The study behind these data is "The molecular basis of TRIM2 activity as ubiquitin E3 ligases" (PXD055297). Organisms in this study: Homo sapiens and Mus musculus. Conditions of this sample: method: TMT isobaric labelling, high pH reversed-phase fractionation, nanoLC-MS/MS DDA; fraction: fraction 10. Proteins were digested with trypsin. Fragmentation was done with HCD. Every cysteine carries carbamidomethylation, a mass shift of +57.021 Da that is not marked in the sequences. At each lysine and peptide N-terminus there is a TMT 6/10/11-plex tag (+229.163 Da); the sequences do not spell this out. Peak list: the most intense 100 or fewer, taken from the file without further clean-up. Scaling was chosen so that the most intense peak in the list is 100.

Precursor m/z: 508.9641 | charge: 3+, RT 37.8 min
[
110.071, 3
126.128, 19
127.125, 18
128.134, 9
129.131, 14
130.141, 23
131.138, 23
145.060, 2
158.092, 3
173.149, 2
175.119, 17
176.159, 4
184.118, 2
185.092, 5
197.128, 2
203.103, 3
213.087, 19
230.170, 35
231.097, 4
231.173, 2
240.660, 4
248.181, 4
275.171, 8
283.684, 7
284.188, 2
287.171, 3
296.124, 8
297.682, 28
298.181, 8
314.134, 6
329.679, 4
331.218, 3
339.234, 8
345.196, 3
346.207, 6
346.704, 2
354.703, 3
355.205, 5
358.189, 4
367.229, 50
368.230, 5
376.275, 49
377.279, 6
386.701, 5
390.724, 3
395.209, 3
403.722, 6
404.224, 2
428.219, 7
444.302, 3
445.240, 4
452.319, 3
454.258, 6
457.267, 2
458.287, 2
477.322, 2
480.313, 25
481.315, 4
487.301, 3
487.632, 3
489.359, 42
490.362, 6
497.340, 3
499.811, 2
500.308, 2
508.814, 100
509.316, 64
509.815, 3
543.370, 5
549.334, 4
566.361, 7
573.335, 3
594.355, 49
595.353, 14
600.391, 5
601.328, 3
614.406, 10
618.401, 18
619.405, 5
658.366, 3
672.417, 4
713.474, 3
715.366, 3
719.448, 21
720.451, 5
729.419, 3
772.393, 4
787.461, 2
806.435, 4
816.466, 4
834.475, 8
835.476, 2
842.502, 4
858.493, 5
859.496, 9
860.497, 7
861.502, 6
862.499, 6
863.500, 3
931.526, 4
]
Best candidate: HLNPDTELK
Reliability: very strong
Chemical formula: C62[13C]8H115N15[15N]2O20 | Mass error: -0.6 ppm | Explained intensity: 62% | Bonds covered: 8 of 8 | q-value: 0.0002 | Observed mass: 1523.870 Da | Stretches of unproven order: none
Peak identities: [(367.229, "b1"), (376.275, "y1"), (594.355, "b3"), (489.359, "y2"), (230.170, "intact tag"), (297.682, "b3++"), (480.313, "b2"), (131.138, "reporter"), (130.141, "reporter"), (719.448, "y4"), (126.128, "reporter"), (213.087, "internal PD"), (127.125, "reporter"), (618.401, "y3"), (129.131, "reporter"), (595.353, "b3 M+1"), (128.134, "reporter"), (296.124, "internal PDT-H2O"), (339.234, "a1"), (834.475, "y5"), (298.181, "b3++ M+1"), (566.361, "a3"), (346.207, "b4++"), (490.362, "y2 M+1"), (403.722, "b5++"), (314.134, "internal PDT"), (377.279, "y1 M+1"), (185.092, "internal PD-CO"), (600.391, "y3-H2O"), (368.230, "b1 M+1"), (720.451, "y4 M+1"), (619.405, "y3 M+1"), (481.315, "b2 M+1"), (816.466, "y5-H2O"), (931.526, "y6"), (806.435, "b5"), (445.240, "b6-H2O++"), (231.097, "internal TE"), (240.660, "b2++"), (395.209, "b5-NH3++"), (452.319, "a2"), (110.071, "H immonium"), (203.103, "internal TE-CO"), (184.118, "b1++"), (457.267, "y6-H2O++"), (231.173, "intact tag M+1"), (404.224, "b5++ M+1"), (835.476, "y5 M+1")]